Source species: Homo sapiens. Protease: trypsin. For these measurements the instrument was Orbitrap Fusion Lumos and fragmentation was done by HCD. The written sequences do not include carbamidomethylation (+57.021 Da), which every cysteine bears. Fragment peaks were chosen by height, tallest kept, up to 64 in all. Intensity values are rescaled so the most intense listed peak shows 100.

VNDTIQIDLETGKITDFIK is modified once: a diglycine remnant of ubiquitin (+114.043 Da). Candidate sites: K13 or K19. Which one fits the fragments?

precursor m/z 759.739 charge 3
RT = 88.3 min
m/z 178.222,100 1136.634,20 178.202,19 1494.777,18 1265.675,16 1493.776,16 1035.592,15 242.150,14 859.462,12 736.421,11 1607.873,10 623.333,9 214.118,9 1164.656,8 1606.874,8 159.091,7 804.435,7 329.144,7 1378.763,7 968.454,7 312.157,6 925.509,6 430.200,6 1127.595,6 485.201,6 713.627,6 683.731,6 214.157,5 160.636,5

K13 carries the modification: VNDTIQIDLETGK(+114.04)ITDFIK. Ion evidence (y(5) at 623.333 and y(6) at 736.421) fits K13, not K19.

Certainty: 0.99
Peak identities: 1136.63 is y(9), 1494.78 is y(12) 13C, 1265.68 is y(10), 1493.78 is y(12), 1035.59 is y(8), 859.46 is y(14)-NH3 2+, 736.42 is y(6), 1607.87 is y(13) 13C, 623.33 is y(5), 214.12 is b(2), 1606.87 is y(13), 329.14 is b(3), 1378.76 is y(11), 430.20 is b(4)